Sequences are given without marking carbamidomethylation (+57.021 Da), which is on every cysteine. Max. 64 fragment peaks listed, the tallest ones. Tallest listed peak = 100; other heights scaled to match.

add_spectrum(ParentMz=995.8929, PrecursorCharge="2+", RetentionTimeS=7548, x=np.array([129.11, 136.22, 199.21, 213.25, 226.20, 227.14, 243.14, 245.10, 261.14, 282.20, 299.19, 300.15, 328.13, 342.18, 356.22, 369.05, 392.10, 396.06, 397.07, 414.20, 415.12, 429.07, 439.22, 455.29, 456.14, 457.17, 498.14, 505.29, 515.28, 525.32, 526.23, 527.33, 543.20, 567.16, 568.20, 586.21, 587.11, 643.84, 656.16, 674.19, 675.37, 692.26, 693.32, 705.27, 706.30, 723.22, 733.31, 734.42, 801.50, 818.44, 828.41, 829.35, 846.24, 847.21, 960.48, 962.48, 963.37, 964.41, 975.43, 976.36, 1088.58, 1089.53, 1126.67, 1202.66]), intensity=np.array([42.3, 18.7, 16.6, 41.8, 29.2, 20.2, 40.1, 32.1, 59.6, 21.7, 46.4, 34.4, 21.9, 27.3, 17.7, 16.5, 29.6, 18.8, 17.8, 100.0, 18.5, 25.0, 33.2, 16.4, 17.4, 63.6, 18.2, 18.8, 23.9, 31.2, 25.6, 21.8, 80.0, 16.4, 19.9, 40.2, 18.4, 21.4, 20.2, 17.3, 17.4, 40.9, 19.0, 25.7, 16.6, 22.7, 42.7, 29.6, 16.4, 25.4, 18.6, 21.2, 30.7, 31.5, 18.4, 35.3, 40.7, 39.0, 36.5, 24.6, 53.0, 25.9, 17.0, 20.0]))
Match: KNPDEDEFLINS(+79.97)DDEM, probability 0.90
Modifications: phosphorylation on S12; Formula: C79H120N19O37PS; Explained intensity: 17%; Protein match: Ubiquitin-binding protein CUE5 (CUE5, Q08412); Taxon: Saccharomyces cerevisiae; Neutral mass: 1989.771 Da; Order not fixed by the main ion series: K1-N2, P3-D4, E5-E7, I10-M16
Peaks accounted for: 243.14 b2 +KN, 455.29 b4 +PD, 828.41 b7 +EDE, 975.43 b8 +F, 1088.58 b9 +L, 692.26 y6-H3PO4, 226.20 b2-NH3, 567.16 b5-NH3, 693.32 y6-H3PO4 M+1, 976.36 b8 M+1, 1089.53 b9 M+1

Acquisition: Sample species: Saccharomyces cerevisiae. Cleavage enzyme: trypsin. Data were collected on Orbitrap Fusion Lumos. Fragment masses are of low resolution, good to about 0.5 m/z.